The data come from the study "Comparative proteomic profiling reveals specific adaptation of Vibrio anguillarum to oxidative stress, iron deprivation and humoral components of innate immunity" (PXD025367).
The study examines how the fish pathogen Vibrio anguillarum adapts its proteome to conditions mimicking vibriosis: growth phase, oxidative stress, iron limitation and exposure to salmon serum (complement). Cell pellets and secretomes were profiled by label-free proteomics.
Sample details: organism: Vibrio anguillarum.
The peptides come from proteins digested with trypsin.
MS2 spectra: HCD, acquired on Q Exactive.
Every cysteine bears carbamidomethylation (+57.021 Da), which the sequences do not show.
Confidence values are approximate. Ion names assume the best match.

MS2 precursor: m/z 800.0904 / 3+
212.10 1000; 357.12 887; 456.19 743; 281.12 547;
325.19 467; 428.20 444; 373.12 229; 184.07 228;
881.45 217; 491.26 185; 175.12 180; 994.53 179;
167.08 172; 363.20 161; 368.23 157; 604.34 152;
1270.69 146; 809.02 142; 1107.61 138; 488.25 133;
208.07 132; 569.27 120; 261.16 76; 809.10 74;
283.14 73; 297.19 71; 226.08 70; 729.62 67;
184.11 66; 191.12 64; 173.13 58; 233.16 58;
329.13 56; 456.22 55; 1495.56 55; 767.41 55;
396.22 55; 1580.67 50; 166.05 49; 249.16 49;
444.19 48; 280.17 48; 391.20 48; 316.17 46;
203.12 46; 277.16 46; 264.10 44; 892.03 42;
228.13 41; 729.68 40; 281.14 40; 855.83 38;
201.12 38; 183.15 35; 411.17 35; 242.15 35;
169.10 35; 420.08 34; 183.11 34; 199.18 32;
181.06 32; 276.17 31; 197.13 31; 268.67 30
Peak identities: 175.12 y1+ | 276.17 y2+ | 363.20 y3+ | 491.26 y4+ | 604.34 y5+ | 767.41 y6+ | 881.45 y7+ | 994.53 y8+ | 1107.61 y9+ | 1270.69 y10+ | 226.08 b2-NH3+ | 357.12 b3-NH3+ | 456.19 b4-NH3+ | 569.27 b5-NH3+ | 283.14 internal APN | 316.17 internal FAP | 325.19 internal PNI | 391.20 internal NIY | 396.22 internal APNI | 488.25 internal PNIY
Suggested sequence: QNMVLFAPNIYILNYLQSTR [99%]
Mods: none
Theoretical neutral mass: 2397.2515 Da
Error: -0.9 ppm
Explained intensity: 46%
Cleavages seen: 10 of 19
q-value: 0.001
Order not fixed by the main ion series: Q1-I10